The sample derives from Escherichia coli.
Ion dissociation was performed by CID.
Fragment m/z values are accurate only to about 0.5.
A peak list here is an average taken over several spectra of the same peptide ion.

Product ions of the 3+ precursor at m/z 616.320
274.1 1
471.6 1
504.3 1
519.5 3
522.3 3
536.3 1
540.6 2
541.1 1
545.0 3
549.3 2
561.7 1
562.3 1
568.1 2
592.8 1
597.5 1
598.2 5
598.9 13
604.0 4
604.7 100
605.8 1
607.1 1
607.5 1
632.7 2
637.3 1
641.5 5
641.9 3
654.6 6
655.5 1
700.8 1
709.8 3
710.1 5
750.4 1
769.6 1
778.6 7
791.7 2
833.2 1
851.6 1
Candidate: QYHHPLAIHLDHHTK [confident, 99%]
Modified residues: none | Elemental formula: C84H123N27O21 | Monoisotopic mass: 1845.9387 Da | Matched intensity: 12% | Cleavages seen: 4 of 14 | Protein's organism: Escherichia coli | Stretches of unproven order: Q1-Y2, P5-D11, H12-K15
Ion assignments:
* 778.6 = y13(2+)
* 710.1 = y12(2+)
* 641.5 = y11(2+)
* 522.3 = y4
* 519.5 = y13(3+)